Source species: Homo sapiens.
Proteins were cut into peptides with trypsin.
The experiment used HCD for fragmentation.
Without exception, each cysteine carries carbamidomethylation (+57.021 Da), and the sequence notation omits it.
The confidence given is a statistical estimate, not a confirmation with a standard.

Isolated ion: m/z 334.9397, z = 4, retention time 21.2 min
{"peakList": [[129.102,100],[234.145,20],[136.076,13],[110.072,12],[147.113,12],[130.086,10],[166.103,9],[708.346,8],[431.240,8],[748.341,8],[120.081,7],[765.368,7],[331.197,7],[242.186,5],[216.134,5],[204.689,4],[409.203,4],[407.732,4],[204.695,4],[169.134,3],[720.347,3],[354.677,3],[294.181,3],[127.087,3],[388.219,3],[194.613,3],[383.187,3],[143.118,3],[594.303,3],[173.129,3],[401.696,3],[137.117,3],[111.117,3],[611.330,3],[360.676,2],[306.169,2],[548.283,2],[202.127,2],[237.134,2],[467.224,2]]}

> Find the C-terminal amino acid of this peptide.
Lysine [K].

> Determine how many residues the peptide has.
Length: 12 residues.

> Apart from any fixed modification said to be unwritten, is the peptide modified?
No modifications to list.

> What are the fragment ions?
- y1 +K, 147.11
- y2 +S, 234.15
- y3 +P, 331.20
- y3++, 166.10
- y4 +G, 388.22
- y4++, 194.61
- y7++ +HYN, 401.70
- y10++ +PPV, 548.28
- b2 +LK, 242.19
- y1-H2O, 129.10
- y1-NH3, 130.09
- y2-H2O, 216.13
- internal-PPV, 294.18
- internal-PPVH, 431.24
- internal-PPVHY, 594.30
- internal-PPVHYN, 708.35
- imm(H), 110.07
- imm(Y), 136.08

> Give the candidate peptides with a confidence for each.
LKPPVHYNGPSK
Probability correct: 99%